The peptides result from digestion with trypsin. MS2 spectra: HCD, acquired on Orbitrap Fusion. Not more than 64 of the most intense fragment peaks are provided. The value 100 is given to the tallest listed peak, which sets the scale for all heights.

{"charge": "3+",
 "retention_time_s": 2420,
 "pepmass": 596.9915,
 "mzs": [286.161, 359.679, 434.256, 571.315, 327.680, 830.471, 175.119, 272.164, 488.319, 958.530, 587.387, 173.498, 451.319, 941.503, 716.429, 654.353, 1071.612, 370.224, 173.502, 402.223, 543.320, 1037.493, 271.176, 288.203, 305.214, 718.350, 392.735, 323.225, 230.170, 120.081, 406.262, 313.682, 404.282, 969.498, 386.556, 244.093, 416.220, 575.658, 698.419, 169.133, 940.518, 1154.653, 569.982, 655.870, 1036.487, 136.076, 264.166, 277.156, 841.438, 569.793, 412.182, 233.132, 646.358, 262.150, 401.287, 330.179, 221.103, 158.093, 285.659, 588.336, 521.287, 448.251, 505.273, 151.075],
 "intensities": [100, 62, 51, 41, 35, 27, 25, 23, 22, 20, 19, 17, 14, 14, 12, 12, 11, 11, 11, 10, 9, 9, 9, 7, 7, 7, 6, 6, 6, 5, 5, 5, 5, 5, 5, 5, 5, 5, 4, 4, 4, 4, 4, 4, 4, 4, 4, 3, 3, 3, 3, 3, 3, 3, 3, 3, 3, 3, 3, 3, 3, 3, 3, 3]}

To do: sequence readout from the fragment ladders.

Since the precursor at m/z 596.9915 has charge 3+, its neutral mass is 1787.953 Da.

y ladder from the C-terminus, baseline water + proton = 19.018:
y1 175.119: +156.101 = R
y2 288.203: +113.084 = L/I
y3 401.287: +113.084 = L/I
y4 488.319: +87.032 = S
y5 587.387: +99.068 = V
y6 716.429: +129.042 = E
y7 830.471: +114.042 = N
y8 958.530: +128.059 = Q
y9 1071.612: +113.082 = L/I
Remaining mass between the last y ion and MH+: 717.35 = a gap (residues unknown)

Beginning at a proton (1.007), read the b ions from the N-terminus:
b1 434.256: +433.249 = E with the terminal +304.21
b2 571.315: +137.059 = H
b3 718.350: +147.035 = M(+15.99)

This spectrum was matched to (tmtpro)-EHM(ox)IQNEVSILR, which has a computed mass of 1787.952 Da. Caveat: nothing in these steps tells L from I.

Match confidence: 99%
Matched peaks:
- 158.09: y1-NH3
- 175.12: y1
- 244.09: internal NE
- 271.18: y2-NH3
- 277.16: b2-H2O^2
- 286.16: b2^2
- 288.20: y2
- 305.21: intact tag
- 359.68: b3^2
- 401.29: y3
- 406.26: a1
- 416.22: b4^2
- 434.26: b1
- 488.32: y4
- 543.32: a2
- 571.32: b2
- 575.66: prec-CH4SO^3
- 587.39: y5
- 654.35: b3-CH4SO
- 698.42: y6-H2O
- 716.43: y6
- 718.35: b3
- 830.47: y7
- 940.52: y8-H2O
- 941.50: y8-NH3
- 958.53: y8
- 1071.61: y9
- 1154.65: y10-CH4SO